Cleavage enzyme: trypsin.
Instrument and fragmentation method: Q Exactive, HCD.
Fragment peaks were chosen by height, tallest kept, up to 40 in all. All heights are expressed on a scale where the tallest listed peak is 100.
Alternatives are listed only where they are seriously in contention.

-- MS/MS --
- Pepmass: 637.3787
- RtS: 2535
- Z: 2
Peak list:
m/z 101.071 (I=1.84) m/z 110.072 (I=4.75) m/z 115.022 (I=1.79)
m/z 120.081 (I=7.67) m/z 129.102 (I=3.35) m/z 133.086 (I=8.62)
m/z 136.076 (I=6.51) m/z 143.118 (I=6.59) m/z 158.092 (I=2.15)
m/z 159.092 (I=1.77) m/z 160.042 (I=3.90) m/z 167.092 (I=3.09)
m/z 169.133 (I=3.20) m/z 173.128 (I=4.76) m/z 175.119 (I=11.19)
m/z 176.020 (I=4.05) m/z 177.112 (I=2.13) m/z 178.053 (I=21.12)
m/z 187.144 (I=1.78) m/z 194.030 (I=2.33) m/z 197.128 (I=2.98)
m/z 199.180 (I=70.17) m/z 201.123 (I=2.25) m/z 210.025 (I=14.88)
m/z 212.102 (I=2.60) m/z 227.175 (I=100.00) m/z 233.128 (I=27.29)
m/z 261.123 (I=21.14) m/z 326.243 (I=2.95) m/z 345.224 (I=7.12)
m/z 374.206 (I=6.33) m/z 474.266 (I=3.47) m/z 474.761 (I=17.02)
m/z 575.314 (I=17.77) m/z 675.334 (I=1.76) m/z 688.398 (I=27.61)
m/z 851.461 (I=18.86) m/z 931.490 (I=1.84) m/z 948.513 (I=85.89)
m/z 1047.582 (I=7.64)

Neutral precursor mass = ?
Subtract 1.00728 from the m/z and multiply the result by 2: 1272.743 Da.

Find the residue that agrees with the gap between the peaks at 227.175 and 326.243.
The gap amounts to 99.068; the matching residue is valine (V) at residue mass 99.068.

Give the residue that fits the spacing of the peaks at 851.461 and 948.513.
The observed gap, 97.052, agrees with the residue mass of proline (P), 97.053.

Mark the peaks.
175.119 [y_1]; 345.224 [y_3]; 474.266 [y_4]; 575.314 [y_5]; 688.398 [y_6]; 851.461 [y_7]; 948.513 [y_8]; 474.761 [y_8^2]; 1047.582 [y_9]; 227.175 [b_2]; 326.243 [b_3]; 158.092 [y_1-17]; 931.490 [y_8-17]; 199.180 [a_2]; 169.133 [int VP-28]; 197.128 [int VP]; 233.128 [int PY-28]; 261.123 [int PY]; 374.206 [int PYL]; 675.334 [int PYLTEA]; 136.076 [imm Y]

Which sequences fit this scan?
LLVPYLTEAVR
Assignment confidence: 99%

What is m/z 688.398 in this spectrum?
Assignment for m/z 688.398: y_6, i.e. the last 6 residues (LTEAVR), charge 1+.